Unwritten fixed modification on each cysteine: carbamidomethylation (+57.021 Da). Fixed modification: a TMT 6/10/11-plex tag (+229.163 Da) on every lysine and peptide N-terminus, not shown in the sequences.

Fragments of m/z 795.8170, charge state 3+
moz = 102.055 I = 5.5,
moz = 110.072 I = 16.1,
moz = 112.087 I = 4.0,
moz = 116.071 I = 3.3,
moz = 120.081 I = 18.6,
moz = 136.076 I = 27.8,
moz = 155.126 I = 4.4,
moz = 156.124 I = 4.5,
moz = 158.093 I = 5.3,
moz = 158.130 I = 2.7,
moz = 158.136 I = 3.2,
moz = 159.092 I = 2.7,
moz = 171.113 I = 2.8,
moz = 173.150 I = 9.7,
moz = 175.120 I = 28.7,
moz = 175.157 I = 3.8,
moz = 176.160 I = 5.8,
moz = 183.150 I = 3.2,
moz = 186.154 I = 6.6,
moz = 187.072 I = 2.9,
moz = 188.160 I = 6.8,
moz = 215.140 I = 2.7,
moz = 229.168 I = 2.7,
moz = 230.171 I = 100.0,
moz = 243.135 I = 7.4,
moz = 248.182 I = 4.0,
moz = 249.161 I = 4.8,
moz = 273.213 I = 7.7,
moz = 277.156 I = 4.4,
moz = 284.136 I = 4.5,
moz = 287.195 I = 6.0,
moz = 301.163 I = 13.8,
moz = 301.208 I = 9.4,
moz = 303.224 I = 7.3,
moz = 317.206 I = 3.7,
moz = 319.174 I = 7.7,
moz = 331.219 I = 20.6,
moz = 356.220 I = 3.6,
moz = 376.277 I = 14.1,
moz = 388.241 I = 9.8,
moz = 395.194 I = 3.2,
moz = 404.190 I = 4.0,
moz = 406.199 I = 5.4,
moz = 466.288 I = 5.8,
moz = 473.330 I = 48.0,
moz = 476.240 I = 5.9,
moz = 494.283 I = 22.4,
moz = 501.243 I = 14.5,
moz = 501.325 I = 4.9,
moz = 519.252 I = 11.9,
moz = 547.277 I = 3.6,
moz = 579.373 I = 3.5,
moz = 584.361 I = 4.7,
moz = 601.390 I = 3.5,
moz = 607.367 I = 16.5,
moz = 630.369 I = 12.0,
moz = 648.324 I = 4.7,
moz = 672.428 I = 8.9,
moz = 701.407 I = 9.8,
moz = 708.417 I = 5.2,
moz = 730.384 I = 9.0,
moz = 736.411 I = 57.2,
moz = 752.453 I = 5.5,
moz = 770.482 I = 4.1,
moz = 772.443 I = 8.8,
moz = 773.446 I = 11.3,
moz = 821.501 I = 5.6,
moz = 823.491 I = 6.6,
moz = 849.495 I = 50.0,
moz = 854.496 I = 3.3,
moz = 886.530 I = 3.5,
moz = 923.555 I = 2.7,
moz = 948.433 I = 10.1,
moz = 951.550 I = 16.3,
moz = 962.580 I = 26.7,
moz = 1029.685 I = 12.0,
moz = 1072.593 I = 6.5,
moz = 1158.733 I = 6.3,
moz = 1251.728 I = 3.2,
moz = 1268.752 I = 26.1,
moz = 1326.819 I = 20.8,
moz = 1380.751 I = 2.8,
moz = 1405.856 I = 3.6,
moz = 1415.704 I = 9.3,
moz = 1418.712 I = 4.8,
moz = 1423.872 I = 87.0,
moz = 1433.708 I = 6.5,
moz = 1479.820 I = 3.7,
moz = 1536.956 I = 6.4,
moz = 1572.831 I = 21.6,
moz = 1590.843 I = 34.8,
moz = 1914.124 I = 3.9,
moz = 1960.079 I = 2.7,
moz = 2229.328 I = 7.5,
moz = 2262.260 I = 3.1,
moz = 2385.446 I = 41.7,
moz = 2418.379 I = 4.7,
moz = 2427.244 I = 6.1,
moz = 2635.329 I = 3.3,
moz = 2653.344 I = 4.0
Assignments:
ion	m/z
y1 +K	376.28
y2 +P	473.33
y3 +Q	601.39
y4 +A	672.43
y5 +K	1029.69
y6 +E	1158.73
y8 +PA	1326.82
y9 +P	1423.87
y10 +L	1536.96
b1 +T	331.22
b2 +Y	494.28
b3 +I	607.37
b4 +E	736.41
b5 +L	849.50
b6 +L	962.58
y3-NH3	584.36
y9-H2O	1405.86
a1	303.22
a2	466.29
a3	579.37
a4	708.42
a5	821.50
precursor	2385.45
internal-IEL	356.22
internal-PPAE	395.19
internal-YIE	406.20
internal-PPAEK	752.45
internal-PPAEKA	823.49
internal-PAEKAQ	854.50
immonium E	102.06
immonium Y	136.08
cleaved tag	230.17
Matches: {"TYIELLPPAEKAQPK": "99%"}
Monoisotopic mass: 2384.4288 Da; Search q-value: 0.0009; Protein match: Sorbin and SH3 domain-containing protein 1 (SORBS1, Q9BX66); Location: 845-859; Taxon: Homo sapiens; Stretches of unproven order: P8-A9

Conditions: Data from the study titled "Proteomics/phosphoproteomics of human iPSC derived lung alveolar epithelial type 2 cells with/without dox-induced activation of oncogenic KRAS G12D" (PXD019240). Sample from Homo sapiens. Conditions of this sample: strain: iPSC line with NKX2-1 GFP and SFTPC tdTomato reporters; material: iPSC-derived alveolar epithelial type 2 cells; genotype: doxycycline-inducible KRAS G12D in AAVS1; extract: whole proteome; tmt mix: doxycycline vs vehicle. Digestion protease: trypsin. These spectra were measured on Q Exactive HF-X. Fragment m/z values are singly charged equivalents where a charge could be assigned, and as recorded otherwise.